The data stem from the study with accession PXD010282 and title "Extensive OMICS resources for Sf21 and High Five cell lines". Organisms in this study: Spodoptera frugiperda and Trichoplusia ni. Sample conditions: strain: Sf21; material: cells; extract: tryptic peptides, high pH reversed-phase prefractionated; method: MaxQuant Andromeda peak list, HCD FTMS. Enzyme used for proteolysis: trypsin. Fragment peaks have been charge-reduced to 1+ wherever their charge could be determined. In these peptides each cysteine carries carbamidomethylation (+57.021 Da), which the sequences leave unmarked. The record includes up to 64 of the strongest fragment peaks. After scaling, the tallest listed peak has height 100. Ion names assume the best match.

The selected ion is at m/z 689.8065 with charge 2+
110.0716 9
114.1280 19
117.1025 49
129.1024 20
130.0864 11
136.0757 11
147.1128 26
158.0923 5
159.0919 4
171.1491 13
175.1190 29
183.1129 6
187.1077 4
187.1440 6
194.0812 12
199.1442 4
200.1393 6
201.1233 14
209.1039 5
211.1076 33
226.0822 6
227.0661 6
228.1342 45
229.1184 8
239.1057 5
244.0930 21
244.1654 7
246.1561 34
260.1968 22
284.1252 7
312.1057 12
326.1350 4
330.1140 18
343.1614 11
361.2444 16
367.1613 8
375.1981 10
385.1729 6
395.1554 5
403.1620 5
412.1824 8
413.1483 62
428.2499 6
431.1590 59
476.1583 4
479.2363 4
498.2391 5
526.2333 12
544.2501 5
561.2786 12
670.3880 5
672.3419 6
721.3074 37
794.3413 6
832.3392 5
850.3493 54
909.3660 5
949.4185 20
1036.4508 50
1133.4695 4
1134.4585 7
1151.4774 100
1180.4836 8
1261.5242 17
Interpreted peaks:
m/z 175.1190: y1+ +R
m/z 246.1561: y2+ +A
m/z 375.1981: y3+ +E
m/z 561.2786: y4+ +W
m/z 721.3074: y5+ +C
m/z 850.3493: y6+ +E
m/z 949.4185: y7+ +V
m/z 1036.4508: y8+ +S
m/z 1151.4774: y9+ +D
m/z 228.1342: b2+ +VQ
m/z 343.1614: b3+ +D
m/z 158.0923: y1-NH3+
m/z 544.2501: y4-NH3+
m/z 832.3392: y6-H2O+
m/z 1134.4585: y9-NH3+
m/z 1261.5242: y10-H2O+
m/z 211.1076: b2-NH3+
m/z 326.1350: b3-NH3+
m/z 412.1824: b4-H2O+
m/z 200.1393: a2+
m/z 187.1077: SV internal
m/z 201.1233: VE-CO internal
m/z 229.1184: VE internal
m/z 244.0930: QD internal
m/z 476.1583: ECW internal
m/z 159.0919: Imm-W
What it could be: {"VQDSVECWEAR": "very high"}
Mods: only the fixed ones
Chemical formula: C57H87N17O21S
Theoretical neutral mass: 1377.5983 Da
Precursor error: +0.1 ppm
Bond coverage: 9 of 10
Residues the ladder does not order: V1-Q2